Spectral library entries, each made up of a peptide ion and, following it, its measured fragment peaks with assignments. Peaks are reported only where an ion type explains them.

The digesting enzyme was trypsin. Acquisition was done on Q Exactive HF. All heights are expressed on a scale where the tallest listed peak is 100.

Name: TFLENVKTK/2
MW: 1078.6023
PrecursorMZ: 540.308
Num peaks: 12
120.081 45 immonium F
129.102 80 y1-18
130.086 8 y1-17
147.112 9 y1
221.128 100 a2
248.158 8 y2
249.123 21 b2
357.176 9 int(LEN)
376.255 13 y3
589.367 6 y5
718.408 8 y6
831.493 19 y7
ID confidence: 99%

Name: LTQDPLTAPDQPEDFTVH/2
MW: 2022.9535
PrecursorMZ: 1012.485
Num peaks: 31
120.081 87 immonium F
156.077 100 y1
187.144 79 a2
197.128 31 b2-18
215.139 63 b2
255.144 26 y2
294.181 89 int(PLT-18)
312.191 67 int(PLT)
324.118 30 int(PED-18)
325.188 24 b3-18
326.172 22 b3-17
341.146 72 int(QDP)
342.131 42 int(PED)
345.140 84 int(TQD)
356.194 21 y3
383.229 43 int(PLTA)
440.211 19 b4-18
441.201 18 b4-17
458.225 40 b4
489.197 29 int(PEDF)
503.263 22 y4
590.250 28 int(PEDFT)
618.288 16 y5
769.404 22 b7
844.376 84 y7
954.433 19 y8-18
955.423 51 y8-17
972.455 16 y8
1087.474 17 y9
1184.526 68 y10
1255.551 28 y11
ID confidence: 99%

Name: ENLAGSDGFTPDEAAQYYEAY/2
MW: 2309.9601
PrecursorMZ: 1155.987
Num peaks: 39
120.081 9 immonium F
136.076 100 immonium Y
182.081 36 y1
216.098 4 a2
226.082 11 b2-18
244.092 33 b2
253.118 17 y2
271.140 7 int(AAQ)
314.135 6 int(TPD)
316.113 3 int(DEA)
339.167 23 b3-18
342.130 32 int(PDE)
357.177 19 b3
363.166 6 int(AQY)
364.148 19 y3-18
382.166 6 y3
410.206 12 b4-18
413.165 24 int(PDEA)
421.174 4 int(DGFT)
428.216 4 b4
434.207 5 int(AAQY)
443.177 8 int(TPDE)
455.193 8 int(QYY)
467.229 4 b5-18
468.213 4 b5-17
484.203 17 int(PDEAA)
485.228 4 b5
527.223 7 y4-18
545.233 5 y4
612.261 26 int(PDEAAQ)
669.286 4 b7-18
687.288 3 b7
726.307 7 b8-18
873.365 4 b9-18
874.350 5 b9-17
891.371 7 b9
974.412 7 b10-18
975.414 8 b10-17
992.433 10 b10
ID confidence: 99%

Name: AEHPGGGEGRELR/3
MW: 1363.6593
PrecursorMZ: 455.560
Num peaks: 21
129.113 6 immonium R
157.109 7 y1-18
158.092 16 y1-17
173.092 17 a2
175.119 78 y1
201.086 6 b2
212.103 7 int(PGG)
288.203 46 y2
315.687 13 y5(2+)
320.135 31 b3-18
338.145 22 b3
398.168 8 int(PGGGE)
417.247 10 y3
465.742 21 y9(2+)
505.266 6 y10-18(2+)
505.754 12 y10-17(2+)
514.268 100 y10(2+)
613.345 7 y5-17
742.379 14 y6-17
856.423 8 y8-17
913.448 34 y9-17
ID confidence: 99%